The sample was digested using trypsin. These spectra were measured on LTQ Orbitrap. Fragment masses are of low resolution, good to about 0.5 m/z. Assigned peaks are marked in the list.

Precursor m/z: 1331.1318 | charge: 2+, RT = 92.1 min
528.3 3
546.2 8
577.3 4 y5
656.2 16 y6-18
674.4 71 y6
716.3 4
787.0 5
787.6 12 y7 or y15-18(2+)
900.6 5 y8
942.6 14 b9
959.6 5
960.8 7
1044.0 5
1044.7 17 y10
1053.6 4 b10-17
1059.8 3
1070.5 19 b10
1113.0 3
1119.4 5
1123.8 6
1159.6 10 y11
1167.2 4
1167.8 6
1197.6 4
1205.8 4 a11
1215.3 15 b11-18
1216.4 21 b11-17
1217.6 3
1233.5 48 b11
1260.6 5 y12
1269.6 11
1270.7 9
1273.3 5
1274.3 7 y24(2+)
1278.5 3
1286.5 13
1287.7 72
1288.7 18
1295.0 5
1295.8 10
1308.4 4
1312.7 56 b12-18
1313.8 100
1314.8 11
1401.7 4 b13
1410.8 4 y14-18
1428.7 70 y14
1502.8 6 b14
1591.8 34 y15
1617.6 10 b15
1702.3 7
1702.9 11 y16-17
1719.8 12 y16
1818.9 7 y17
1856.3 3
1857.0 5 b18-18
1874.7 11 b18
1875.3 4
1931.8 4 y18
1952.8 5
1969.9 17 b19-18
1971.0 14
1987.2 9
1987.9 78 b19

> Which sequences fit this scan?
NPDVSGC(cam)LVQYPATDGSILPPDSMK - 0.99